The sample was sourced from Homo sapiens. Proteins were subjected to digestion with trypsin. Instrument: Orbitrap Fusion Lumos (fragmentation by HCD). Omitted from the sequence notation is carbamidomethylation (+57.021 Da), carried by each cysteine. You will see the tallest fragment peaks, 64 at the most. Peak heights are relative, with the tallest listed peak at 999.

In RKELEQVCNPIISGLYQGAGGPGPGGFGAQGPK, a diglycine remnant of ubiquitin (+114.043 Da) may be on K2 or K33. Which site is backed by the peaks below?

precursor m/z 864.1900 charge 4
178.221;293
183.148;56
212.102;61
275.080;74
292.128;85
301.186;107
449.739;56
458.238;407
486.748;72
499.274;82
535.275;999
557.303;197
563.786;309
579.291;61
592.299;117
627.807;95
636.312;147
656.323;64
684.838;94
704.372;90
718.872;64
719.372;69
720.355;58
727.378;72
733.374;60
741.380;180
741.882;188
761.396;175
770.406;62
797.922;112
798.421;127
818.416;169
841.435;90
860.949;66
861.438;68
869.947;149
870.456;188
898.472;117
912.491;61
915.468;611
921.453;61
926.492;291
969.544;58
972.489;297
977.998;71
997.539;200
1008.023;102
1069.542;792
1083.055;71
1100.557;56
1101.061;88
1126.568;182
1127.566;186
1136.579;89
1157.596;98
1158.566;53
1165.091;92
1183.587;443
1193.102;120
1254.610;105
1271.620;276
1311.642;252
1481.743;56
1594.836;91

Localized to K2: RK(gg)ELEQVCNPIISGLYQGAGGPGPGGFGAQGPK. Ion evidence (y10 2+ at 458.238, y12 2+ at 535.275 and y12 at 1069.542) fits K2, not K33.

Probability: 99%
Fragment annotation: 301.19 y3, 557.30 y6, 704.37 y7, 761.40 y8, 818.42 y9, 915.47 y10, 458.24 y10 2+, 972.49 y11, 486.75 y11 2+, 1069.54 y12, 535.28 y12 2+, 1126.57 y13, 563.79 y13 2+, 1183.59 y14, 592.30 y14 2+, 1254.61 y15, 1311.64 y16, 656.32 y16 2+, 720.36 y17 2+, 898.47 b6, 449.74 b6 2+, 997.54 b7, 499.27 b7 2+, 579.29 b8 2+, 1271.62 b9, 636.31 b9 2+, 684.84 b10 2+, 1481.74 b11, 741.38 b11 2+, 1594.84 b12, 797.92 b12 2+, 841.44 b13 2+, 869.95 b14 2+, 926.49 b15 2+, 1008.02 b16 2+, 1100.56 b18 2+, 1193.10 b21 2+, 921.45 y21-H2O 2+, 978.00 y22-H2O 2+, 1083.06 y24-H2O 2+, 860.95 b14-H2O 2+, 861.44 b14-NH3 2+, 1127.57 b19-NH3 2+, 969.54 a7, 212.10 int NP, 275.08 int CN, 292.13 int YQ, 741.88 b11 2+ isotope, 798.42 b12 2+ isotope, 870.46 b14 2+ isotope, 1101.06 b18 2+ isotope